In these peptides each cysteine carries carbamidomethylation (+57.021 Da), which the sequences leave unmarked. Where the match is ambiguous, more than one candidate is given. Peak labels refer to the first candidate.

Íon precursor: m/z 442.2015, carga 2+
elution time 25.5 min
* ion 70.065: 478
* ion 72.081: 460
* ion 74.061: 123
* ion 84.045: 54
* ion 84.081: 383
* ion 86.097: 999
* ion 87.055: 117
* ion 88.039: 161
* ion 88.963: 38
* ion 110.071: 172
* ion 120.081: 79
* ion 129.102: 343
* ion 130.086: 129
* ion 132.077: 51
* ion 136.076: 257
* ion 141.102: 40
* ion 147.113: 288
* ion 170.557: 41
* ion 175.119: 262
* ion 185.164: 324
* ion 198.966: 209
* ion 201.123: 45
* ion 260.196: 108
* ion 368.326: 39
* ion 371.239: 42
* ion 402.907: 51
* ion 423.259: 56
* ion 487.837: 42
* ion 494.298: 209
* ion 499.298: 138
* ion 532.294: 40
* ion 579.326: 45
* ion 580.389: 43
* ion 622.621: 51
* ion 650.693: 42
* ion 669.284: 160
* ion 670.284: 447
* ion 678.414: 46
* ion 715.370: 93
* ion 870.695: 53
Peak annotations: 84.081 (imm(K-17)) | 86.097 (imm(L/I)) | 87.055 (a1) | 88.039 (imm(D)) | 129.102 (y1-18) | 130.086 (y1-17) | 136.076 (imm(Y)) | 147.113 (y1) | 260.196 (y2) | 423.259 (y3) | 494.298 (y4)
Best match: NCDAYLK 95%
Mods: only the fixed ones; Monoisotopic mass: 882.3906 Da; Backbone bonds with an ion: 4 of 6; Observed mass: 882.388 Da; Order taken from the database: N1-D3

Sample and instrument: The biological source of the sample is Schistosoma mansoni. Proteins were digested with trypsin. The experiment used Q Exactive HF as its mass spectrometer.